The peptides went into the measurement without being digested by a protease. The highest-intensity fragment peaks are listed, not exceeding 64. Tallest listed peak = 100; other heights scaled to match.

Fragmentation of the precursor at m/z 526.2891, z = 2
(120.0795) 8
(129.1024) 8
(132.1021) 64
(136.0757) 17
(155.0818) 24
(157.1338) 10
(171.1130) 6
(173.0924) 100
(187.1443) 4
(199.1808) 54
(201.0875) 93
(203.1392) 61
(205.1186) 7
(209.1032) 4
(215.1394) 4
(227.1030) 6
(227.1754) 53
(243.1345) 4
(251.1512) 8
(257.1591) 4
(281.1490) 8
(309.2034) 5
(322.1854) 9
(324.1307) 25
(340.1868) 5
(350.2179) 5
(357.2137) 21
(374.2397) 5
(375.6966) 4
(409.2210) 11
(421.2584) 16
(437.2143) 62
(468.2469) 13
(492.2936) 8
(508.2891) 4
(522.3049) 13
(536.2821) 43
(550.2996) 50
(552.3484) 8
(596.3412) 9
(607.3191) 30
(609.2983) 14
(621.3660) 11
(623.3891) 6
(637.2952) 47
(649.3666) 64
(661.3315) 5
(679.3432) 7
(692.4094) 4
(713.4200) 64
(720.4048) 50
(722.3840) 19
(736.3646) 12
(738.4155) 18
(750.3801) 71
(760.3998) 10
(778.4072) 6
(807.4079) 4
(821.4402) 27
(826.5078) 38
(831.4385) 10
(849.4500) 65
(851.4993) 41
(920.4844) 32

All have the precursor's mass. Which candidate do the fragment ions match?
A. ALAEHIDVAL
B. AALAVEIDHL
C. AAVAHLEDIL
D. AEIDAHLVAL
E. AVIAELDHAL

Which one? D, AEIDAHLVAL.

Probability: 99%
Assignments: 132.1021 = y1, 203.1392 = y2, 552.3484 = y5, 623.3891 = y6, 738.4155 = y7, 851.4993 = y8, 201.0875 = b2, 637.2952 = b6, 750.3801 = b7, 375.6966 = b7²⁺, 849.4500 = b8, 920.4844 = b9, 720.4048 = y7-H2O, 831.4385 = b8-H2O, 173.0924 = a2, 609.2983 = a6, 722.3840 = a7, 171.1130 = int. VA, 209.1032 = int. AH, 215.1394 = int. EI-CO, 243.1345 = int. EI, 251.1512 = int. HL, 322.1854 = int. AHL, 324.1307 = int. DAH, 350.2179 = int. HLV, 421.2584 = int. AHLV, 437.2143 = int. IDAH